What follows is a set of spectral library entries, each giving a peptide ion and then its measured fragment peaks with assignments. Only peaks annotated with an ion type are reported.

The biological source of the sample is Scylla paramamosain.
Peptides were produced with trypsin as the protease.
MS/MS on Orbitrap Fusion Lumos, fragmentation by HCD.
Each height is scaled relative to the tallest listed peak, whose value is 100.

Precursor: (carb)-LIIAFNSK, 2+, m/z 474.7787
120.081 = 37 Imm-F; 129.102 = 89 a1; 130.086 = 58 y1-NH3; 147.113 = 64 y1; 157.097 = 11 b1; 216.134 = 30 y2-H2O
234.145 = 100 y2; 383.265 = 9 b3; 465.774 = 7 parent-H2O++; 697.403 = 10 b6-H2O
Est. probability: 0.90

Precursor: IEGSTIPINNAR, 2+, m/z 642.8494
102.055 = 7 Imm-E; 158.092 = 6 y1-NH3; 175.119 = 32 y1; 183.149 = 7 int. IP-CO; 211.144 = 6 int. IP; 215.139 = 23 a2
243.134 = 17 b2; 300.156 = 7 b3; 325.187 = 5 int. PIN; 457.215 = 6 y4-NH3; 470.223 = 6 b5-H2O; 474.242 = 7 y4
510.266 = 5 int. PINNA; 667.351 = 13 y6-NH3; 684.378 = 100 y6; 797.462 = 12 y7; 898.511 = 12 y8; 985.541 = 5 y9
1042.563 = 35 y10; 1171.602 = 11 y11
Est. probability: 0.99

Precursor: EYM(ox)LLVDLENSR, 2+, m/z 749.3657
102.055 = 11 a1; 136.076 = 100 Imm-Y; 158.092 = 17 y1-NH3; 175.119 = 87 y1; 187.108 = 21 int. VD-CO; 201.123 = 30 int. DL-CO
215.102 = 12 int. VD; 215.139 = 10 int. LE-CO; 216.098 = 11 int. EN-CO; 229.118 = 17 int. DL; 243.134 = 12 int. LE; 244.093 = 10 int. EN
265.118 = 29 a2; 293.113 = 19 b2; 328.186 = 9 int. LVD; 359.167 = 13 y3-NH3; 376.150 = 12 b3-CH4SO; 376.194 = 15 y3
422.138 = 91 b3-H2O; 440.148 = 21 b3; 618.320 = 69 y5; 733.347 = 36 y6; 832.415 = 63 y7; 945.500 = 41 y8
1058.585 = 27 y9; 1141.623 = 12 y10-CH4SO
Est. probability: 0.99

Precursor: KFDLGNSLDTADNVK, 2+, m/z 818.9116
120.081 = 29 Imm-F; 129.102 = 100 y1-H2O; 130.086 = 24 y1-NH3; 147.113 = 41 y1; 246.181 = 19 y2; 258.160 = 12 b2-H2O
360.224 = 26 y3; 373.187 = 8 b3-H2O; 391.196 = 16 b3; 475.250 = 25 y4; 990.489 = 10 b9
Est. probability: 0.99

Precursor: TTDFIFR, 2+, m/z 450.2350
120.081 = 64 Imm-F; 158.092 = 17 y1-NH3; 175.108 = 43 a2; 175.119 = 63 y1; 185.092 = 19 b2-H2O; 189.087 = 5 int. TD-CO
203.103 = 13 b2; 217.082 = 9 int. TD; 233.165 = 22 int. FI-CO; 235.108 = 25 int. DF-CO; 261.160 = 12 int. FI; 263.103 = 27 int. DF
300.119 = 8 b3-H2O; 305.161 = 49 y2-NH3; 322.187 = 35 y2; 364.150 = 8 int. TDF; 376.186 = 8 int. DFI; 418.245 = 8 y3-NH3
435.271 = 36 y3; 582.339 = 100 y4; 680.339 = 5 y5-NH3; 697.366 = 84 y5; 798.414 = 19 y6
Est. probability: 0.99